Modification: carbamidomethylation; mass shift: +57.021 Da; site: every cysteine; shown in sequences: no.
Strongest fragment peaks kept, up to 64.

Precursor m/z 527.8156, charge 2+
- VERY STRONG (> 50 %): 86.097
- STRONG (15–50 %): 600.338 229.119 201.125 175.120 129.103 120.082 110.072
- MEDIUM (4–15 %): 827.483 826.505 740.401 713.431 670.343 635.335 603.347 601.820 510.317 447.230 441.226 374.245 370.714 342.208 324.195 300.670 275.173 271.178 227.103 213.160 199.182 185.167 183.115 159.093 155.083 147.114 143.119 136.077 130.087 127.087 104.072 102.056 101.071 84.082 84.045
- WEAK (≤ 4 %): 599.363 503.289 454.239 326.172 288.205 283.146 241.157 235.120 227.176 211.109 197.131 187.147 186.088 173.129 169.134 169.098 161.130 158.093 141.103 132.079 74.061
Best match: EVLLPEVGAK
Estimated confidence: 99%
Could also be: n/a
Modified residues: none; Formula: C48H83N11O15; Monoisotopic mass: 1053.6070 Da; Precursor error: +9.1 ppm; Matched intensity: 58%; Bond coverage: 7 of 9; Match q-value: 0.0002; From protein: Mannosyl-oligosaccharide glucosidase (MOGS, Q13724); Position in protein: 215-224; Measured neutral mass: 1053.617 Da; Order not shown by the fragments: E1-V2, G8-A9
Assignments: 147.114: y1 +K | 275.173: y3 +GA | 374.245: y4 +V | 503.289: y5 +E | 600.338: y6 +P | 300.670: y6++ | 713.431: y7 +L | 826.505: y8 +L | 229.119: b2 +EV | 342.208: b3 +L | 129.103: y1-H2O | 130.087: y1-NH3 | 211.109: b2-H2O | 324.195: b3-H2O | 102.056: a1 | 201.125: a2 | 185.167: internal VL-CO | 199.182: internal LL-CO | 213.160: internal VL | 227.103: internal PE | 227.176: internal LL | 326.172: internal PEV | 84.045: immonium E-H2O | 84.082: immonium K-NH3 | 86.097: immonium L/I

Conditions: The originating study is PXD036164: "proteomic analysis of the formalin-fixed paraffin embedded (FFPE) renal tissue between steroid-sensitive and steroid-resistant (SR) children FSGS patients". Sample: Homo sapiens. Sample details: material: kidney biopsy, formalin-fixed paraffin-embedded; clinical group: focal segmental glomerulosclerosis (children). The enzyme used for digestion was trypsin. Fragmentation by HCD; spectra measured on Q Exactive HF.